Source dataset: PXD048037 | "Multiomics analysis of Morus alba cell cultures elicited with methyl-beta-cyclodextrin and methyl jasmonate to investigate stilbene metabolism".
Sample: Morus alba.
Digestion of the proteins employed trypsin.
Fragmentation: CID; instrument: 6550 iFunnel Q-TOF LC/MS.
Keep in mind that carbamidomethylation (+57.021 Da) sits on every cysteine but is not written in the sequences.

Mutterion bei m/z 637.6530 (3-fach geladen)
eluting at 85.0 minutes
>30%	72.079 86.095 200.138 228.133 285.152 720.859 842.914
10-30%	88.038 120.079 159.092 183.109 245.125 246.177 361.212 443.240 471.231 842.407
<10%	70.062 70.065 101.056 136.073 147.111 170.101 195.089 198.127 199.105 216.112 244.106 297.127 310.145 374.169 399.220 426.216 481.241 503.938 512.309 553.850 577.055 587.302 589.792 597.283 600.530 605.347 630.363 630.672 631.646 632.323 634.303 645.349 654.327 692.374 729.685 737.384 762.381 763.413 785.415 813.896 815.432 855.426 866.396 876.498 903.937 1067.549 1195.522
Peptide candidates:
#1 NLGWPFEPFHVPEDVK - 99%
Mods: none
Molecular formula: C92H127N21O24
Share of listed intensity explained: 73%
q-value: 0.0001
From protein: transketolase (L484_025582, W9RGS5)
Protein positions: 360-375
Ions assigned:
70.065  immonium P
72.079  immonium V
86.095  immonium L/I
88.038  immonium D
120.079  immonium F
147.111  y1
159.092  immonium W
200.138  a2
216.112  GW-CO internal
228.133  b2
244.106  GW internal
245.125  PF internal
246.177  y2
285.152  b3
361.212  y3
374.169  PFE internal
443.240  a4
471.231  b4
587.302  y5
589.792  y10-H2O^2
631.646  parent-H2O^3
720.859  y12^2
813.896  y13^2
842.407  y14^2
842.914  y14^2 isotope
1067.549  y9